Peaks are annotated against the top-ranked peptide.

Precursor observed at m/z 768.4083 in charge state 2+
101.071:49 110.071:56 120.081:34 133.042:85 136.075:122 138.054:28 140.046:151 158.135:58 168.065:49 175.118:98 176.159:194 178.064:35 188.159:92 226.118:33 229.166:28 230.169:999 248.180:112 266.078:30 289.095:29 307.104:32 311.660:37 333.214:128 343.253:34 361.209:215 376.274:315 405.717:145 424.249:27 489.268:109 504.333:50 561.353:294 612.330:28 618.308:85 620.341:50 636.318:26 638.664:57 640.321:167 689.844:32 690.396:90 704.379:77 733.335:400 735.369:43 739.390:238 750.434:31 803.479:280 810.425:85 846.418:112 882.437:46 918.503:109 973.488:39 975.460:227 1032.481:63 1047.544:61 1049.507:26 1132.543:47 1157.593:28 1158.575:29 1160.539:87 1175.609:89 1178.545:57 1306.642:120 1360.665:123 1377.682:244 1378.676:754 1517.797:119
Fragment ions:
376.274,y1 +K(+229.16)
504.333,y2 +Q
561.353,y3 +G
690.396,y4 +E
803.479,y5 +L
918.503,y6 +D
1047.544,y7 +E
1175.609,y8 +Q
361.209,b1 +(+229.16)-M
489.268,b2 +Q
618.308,b3 +E
733.335,b4 +D
846.418,b5 +L
975.460,b6 +E
1032.481,b7 +G
1160.539,b8 +Q
1157.593,y8-H2O
1158.575,y8-NH3
333.214,a1
1132.543,a8
101.071,Q immonium
230.169,cleaved tag
ID: (+229.16)-MQEDLEGQK(+229.16)
Confidence: 0.99
Modified residues: a TMT 6/10/11-plex tag on the N-terminus and a TMT 6/10/11-plex tag on K9 | Formula: C59[13C]8H112N14[15N]2O22S | Calculated mass: 1534.8067 Da | Matched intensity: 50% | Protein match: EF-hand domain-containing protein (NEMVEDRAFT_v1g160849, A7RN85) | Neutral mass: 1534.802 Da

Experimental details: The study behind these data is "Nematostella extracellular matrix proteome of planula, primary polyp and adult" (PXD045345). This sample is of Nematostella vectensis origin. Experimental condition: material: decellularized mesoglea (extracellular matrix). enzyme=trypsin. Spectrometer: Q Exactive.